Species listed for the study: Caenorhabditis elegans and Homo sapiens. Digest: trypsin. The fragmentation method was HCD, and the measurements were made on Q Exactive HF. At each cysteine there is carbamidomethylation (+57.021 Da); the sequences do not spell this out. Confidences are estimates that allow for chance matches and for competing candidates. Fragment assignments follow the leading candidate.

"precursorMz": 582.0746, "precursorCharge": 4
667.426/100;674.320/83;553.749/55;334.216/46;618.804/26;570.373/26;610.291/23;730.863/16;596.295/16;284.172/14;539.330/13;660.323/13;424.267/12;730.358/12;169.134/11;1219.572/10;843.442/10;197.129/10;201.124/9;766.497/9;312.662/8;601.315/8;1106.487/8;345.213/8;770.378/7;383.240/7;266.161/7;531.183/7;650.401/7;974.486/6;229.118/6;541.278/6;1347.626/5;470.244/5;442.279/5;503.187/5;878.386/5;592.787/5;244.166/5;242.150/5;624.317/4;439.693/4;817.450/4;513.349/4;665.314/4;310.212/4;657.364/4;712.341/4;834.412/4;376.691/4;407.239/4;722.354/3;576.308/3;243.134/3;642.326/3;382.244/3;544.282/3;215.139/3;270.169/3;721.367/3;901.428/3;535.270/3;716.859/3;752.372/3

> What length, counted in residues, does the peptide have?
Length: 20 residues.

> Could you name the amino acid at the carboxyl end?
K = lysine.

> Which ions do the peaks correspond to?
mz,ion
244.17,y2+
513.35,y4+
570.37,y5+
667.43,y6+
334.22,y6++
766.50,y7+
531.18,b4+
878.39,b7+
439.69,b7++
1106.49,b9+
553.75,b9++
1219.57,b10+
610.29,b10++
1347.63,b11+
674.32,b11++
730.86,b12++
383.24,y3-NH3+
650.40,y6-NH3+
665.31,b11-H2O++
722.35,b12-NH3++
503.19,a4+
169.13,internal VP-CO
197.13,internal VP
201.12,internal LD-CO
229.12,internal LD
242.15,internal IQ
424.27,internal PGIR

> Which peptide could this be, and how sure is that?
YDDHPLHLDIQLVVPGIRPK (confidence 0.99)

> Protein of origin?
CS domain-containing protein (CELE_Y73B6BL.27, Q9GUE9, Caenorhabditis elegans), residues 24 to 43.

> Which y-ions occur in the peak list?
y2, y4, y5, y6 and y7.

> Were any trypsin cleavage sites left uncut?
None were missed.

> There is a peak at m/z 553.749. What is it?
m/z 553.749 is b9++: the first 9 residues (YDDHPLHLD), charge 2+.